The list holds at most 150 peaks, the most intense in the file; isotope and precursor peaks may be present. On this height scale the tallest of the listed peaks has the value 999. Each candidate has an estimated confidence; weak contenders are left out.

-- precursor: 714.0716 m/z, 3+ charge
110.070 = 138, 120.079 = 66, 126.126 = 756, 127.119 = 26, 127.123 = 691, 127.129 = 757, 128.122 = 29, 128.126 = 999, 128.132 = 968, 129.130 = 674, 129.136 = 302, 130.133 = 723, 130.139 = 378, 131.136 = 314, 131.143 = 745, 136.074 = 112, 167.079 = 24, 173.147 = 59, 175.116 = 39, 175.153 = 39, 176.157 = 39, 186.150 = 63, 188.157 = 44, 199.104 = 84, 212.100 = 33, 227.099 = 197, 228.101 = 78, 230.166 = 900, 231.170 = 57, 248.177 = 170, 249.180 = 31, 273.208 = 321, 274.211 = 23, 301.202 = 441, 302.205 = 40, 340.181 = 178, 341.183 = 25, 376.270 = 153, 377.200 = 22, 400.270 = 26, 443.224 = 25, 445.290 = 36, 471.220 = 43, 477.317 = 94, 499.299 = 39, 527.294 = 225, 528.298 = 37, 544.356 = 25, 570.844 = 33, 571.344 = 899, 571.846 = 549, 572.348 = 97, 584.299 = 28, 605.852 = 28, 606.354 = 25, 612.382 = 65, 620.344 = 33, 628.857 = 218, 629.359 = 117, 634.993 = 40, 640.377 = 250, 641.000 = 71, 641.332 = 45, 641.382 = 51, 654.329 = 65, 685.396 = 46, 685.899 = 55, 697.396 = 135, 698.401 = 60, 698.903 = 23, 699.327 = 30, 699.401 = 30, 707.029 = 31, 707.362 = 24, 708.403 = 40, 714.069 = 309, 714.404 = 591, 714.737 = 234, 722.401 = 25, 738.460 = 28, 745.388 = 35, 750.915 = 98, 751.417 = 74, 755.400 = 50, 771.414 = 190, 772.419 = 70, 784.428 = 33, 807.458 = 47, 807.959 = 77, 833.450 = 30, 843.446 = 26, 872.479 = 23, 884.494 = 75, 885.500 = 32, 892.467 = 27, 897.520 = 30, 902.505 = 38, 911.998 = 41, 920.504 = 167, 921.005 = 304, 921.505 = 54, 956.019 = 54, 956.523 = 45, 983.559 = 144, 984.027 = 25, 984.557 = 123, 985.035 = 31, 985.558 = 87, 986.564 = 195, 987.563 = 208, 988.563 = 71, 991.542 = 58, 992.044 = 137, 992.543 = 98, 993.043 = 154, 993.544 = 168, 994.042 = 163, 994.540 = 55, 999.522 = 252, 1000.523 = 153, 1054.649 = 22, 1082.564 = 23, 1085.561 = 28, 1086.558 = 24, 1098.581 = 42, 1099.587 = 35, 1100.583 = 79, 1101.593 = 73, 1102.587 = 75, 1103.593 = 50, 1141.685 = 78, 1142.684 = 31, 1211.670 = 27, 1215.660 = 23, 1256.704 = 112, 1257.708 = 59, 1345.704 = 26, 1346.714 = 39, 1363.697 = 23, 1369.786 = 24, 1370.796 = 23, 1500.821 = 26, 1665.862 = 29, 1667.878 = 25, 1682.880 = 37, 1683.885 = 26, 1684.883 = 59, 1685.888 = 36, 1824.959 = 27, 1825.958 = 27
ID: (tmt)-APEIMLN(deam)SK(tmt)GYTK(tmt)
Chance of being right: 0.99
Molecular formula: C88[13C]12H165N18[15N]3O27S
Theoretical neutral mass: 2139.2218 Da
Error: -13.5 ppm
Matched intensity: 79%
Bond coverage: 11 of 12
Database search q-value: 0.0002
Order not fixed by the main ion series: P2-E3
Peak assignments: 126.126 (reporter ion), 127.119 (reporter ion), 127.123 (reporter ion), 127.129 (reporter ion), 128.122 (reporter ion), 128.126 (reporter ion), 128.132 (reporter ion), 129.130 (reporter ion), 129.136 (reporter ion), 130.133 (reporter ion), 130.139 (reporter ion), 131.136 (reporter ion), 131.143 (reporter ion), 136.074 (imm. Y), 199.104 (internal PE-CO), 227.099 (internal PE), 228.101 (internal PE iso1), 230.166 (whole tag), 231.170 (whole tag iso1), 273.208 (a1), 274.211 (a1 iso1), 301.202 (b1), 302.205 (b1 iso1), 340.181 (internal PEI), 341.183 (internal PEI iso1), 376.270 (y1), 445.290 (internal SK(tmt)), 471.220 (internal PEIM), 477.317 (y2), 499.299 (a3), 527.294 (b3), 528.298 (b3 iso1), 571.344 (y6++), 571.846 (y6++ iso1), 572.348 (y6++ iso2), 584.299 (internal PEIML), 612.382 (a4), 620.344 (y7-NH3++), 628.857 (y7++), 629.359 (y7++ iso1), 640.377 (b4), 641.382 (b4 iso1), 685.396 (y8++), 685.899 (y8++ iso1), 697.396 (y4), 698.401 (y4 iso1), 699.327 (internal PEIMLN(deam)), 699.401 (y4 iso2), 714.069 (prec+++), 714.404 (prec+++ iso1), 714.737 (prec+++ iso2), 722.401 (b9++), 750.915 (b10++), 751.417 (b10++ iso1), 771.414 (b5), 772.419 (b5 iso1), 807.458 (y10++), 807.959 (y10++ iso1), 884.494 (b6), 885.500 (b6 iso1), 911.998 (y12-NH3++), 920.504 (y12++), 921.005 (y12++ iso1), 921.505 (y12++ iso2), 999.522 (b7), 1000.523 (b7 iso1), 1054.649 (y5), 1141.685 (y6), 1142.684 (y6 iso1), 1256.704 (y7), 1257.708 (y7 iso1), 1369.786 (y8), 1370.796 (y8 iso1), 1500.821 (b10)

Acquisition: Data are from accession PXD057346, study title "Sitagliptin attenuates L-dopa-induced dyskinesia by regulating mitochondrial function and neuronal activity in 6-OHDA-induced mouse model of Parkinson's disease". Material from Mus musculus was analysed. Sample conditions: run type: fraction series; material: striatum; mixed conditions: vehicle + L-dopa and sitagliptin + L-dopa; fraction: fraction 09. For digestion, trypsin was used. Acquisition: HCD on Orbitrap Exploris 240.